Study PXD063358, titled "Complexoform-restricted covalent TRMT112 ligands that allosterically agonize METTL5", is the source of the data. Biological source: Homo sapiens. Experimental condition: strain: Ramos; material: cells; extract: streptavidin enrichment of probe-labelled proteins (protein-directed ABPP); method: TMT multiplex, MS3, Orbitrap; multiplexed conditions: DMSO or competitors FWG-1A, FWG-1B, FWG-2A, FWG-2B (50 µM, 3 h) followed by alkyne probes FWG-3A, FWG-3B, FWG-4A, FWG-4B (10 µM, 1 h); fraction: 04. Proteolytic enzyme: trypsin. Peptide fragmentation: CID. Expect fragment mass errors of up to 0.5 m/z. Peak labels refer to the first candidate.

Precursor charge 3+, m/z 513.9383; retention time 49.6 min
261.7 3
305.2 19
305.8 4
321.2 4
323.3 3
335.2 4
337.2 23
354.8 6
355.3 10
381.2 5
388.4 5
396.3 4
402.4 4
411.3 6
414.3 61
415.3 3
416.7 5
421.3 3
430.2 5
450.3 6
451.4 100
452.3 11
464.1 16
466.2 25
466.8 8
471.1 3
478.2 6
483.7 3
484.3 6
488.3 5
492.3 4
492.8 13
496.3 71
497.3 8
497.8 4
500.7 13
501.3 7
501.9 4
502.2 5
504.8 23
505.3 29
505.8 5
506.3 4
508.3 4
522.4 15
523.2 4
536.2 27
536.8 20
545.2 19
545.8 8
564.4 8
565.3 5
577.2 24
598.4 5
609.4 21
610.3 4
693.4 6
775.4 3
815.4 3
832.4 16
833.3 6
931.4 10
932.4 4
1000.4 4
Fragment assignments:
451.4,y1 +K(+304.21)
522.4,y2 +A
261.7,y2++
609.4,y3 +S
305.2,y3++
354.8,y4++ +V
411.3,y5++ +I
430.2,b4
832.4,b7 +C(+57.02)EI
416.7,b7++
931.4,b8 +V
466.2,b8++
545.2,b10++ +SA
505.3,y2-NH3
1000.4,b9-H2O
500.7,b9-H2O++
536.2,b10-H2O++
452.3,y1 isotope
523.2,y2 isotope
610.3,y3 isotope
833.3,b7 isotope
932.4,b8 isotope
Best candidate: NSLDC(+57.02)EIVSAK(+304.21) (secure, 99%)
Modified residues: carbamidomethylation on C5 and a TMTpro tag on K11
Molecular formula: C58[13C]7H111N15[15N]2O23S
Intensity explained: 46%
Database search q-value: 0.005
Species: Homo sapiens